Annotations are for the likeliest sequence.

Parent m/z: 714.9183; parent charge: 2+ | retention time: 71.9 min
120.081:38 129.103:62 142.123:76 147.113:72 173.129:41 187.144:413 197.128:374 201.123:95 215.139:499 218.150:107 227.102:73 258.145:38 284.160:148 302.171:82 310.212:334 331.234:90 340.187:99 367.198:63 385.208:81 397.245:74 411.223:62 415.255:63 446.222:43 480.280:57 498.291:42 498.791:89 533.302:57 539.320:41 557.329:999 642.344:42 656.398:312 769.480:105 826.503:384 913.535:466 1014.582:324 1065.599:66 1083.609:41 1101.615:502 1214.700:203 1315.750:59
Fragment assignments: 129.103 y1-H2O, 147.113 y1, 187.144 a2, 197.128 b2-H2O, 201.123 y2-NH3, 215.139 b2, 218.150 y2, 227.102 int(PE), 258.145 int(SGI), 284.160 int(TLS-H2O), 302.171 int(TLS), 310.212 b3-H2O, 331.234 y3, 340.187 int(PEI), 397.245 b4-H2O, 411.223 int(PEIA), 415.255 b4, 498.291 b5-H2O, 498.791 y10-H2O++, 539.320 y5-H2O, 557.329 y5, 642.344 b7-H2O, 656.398 y6, 769.480 y7, 826.503 y8, 913.535 y9, 1014.582 y10, 1083.609 y11-H2O, 1101.615 y11, 1214.700 y12, 1315.750 y13
Best match: ITLSTSGIVPEIAK
Est. probability: 99%
Competing matches: nothing close
Modifications: none | Formula: C64H113N15O21 | Monoisotopic mass: 1427.8235 Da | Precursor error: -1.0 ppm | Share of listed intensity explained: 92% | Bond coverage: 12 of 13

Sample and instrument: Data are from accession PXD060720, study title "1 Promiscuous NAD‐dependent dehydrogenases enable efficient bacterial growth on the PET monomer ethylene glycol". The sample originates from Paracoccus denitrificans SD1. Conditions of this sample: material: cells. Digestion was done with trypsin. Fragmentation: HCD; instrument: Orbitrap Exploris 480.